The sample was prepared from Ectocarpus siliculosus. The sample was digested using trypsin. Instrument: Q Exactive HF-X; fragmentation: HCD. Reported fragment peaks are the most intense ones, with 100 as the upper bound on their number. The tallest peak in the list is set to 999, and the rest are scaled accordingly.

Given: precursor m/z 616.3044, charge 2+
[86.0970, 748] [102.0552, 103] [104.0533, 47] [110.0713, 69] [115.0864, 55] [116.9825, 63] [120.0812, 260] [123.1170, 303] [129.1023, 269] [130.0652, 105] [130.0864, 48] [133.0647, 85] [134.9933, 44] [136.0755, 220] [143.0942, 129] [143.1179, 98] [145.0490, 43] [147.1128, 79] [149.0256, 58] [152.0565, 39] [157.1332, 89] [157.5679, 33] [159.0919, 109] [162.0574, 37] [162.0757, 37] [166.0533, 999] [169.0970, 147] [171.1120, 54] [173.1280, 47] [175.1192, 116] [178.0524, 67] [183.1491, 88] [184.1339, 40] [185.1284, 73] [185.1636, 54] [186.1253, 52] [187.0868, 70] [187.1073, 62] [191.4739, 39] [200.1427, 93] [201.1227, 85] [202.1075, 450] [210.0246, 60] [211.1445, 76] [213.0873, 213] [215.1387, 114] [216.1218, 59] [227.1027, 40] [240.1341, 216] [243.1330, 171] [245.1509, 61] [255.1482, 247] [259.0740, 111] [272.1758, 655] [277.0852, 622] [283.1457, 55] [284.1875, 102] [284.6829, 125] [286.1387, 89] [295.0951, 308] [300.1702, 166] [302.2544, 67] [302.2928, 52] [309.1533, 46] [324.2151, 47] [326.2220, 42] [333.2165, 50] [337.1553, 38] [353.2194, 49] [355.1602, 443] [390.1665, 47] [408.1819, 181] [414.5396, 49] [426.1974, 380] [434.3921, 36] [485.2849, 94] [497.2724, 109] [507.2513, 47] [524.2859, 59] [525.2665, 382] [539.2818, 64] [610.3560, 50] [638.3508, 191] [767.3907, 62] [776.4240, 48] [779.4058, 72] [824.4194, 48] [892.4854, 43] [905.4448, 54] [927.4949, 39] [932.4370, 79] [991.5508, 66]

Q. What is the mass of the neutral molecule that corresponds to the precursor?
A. Taking the proton mass 1.00728 off the m/z and then multiplying by 2 gives 1230.594 Da.

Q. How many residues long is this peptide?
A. Residue count: 11.

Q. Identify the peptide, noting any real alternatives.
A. WLPAADAVLEM(+15.99) [secure, 99%]

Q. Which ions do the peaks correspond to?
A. 86.0970 -> imm L/I, 102.0552 -> imm E, 104.0533 -> imm M, 159.0919 -> imm W, 166.0533 -> y1, 240.1341 -> int(PAA), 272.1758 -> a2, 277.0852 -> y2-H2O, 286.1387 -> int(DAV), 295.0951 -> y2, 300.1702 -> b2, 353.2194 -> int(LPAA), 355.1602 -> int(PAAD), 390.1665 -> y3-H2O, 408.1819 -> y3, 426.1974 -> int(PAADA), 507.2513 -> y4, 525.2665 -> int(PAADAV), 824.4194 -> b8, 932.4370 -> y9

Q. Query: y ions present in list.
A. y1, y2, y3, y4 and y9.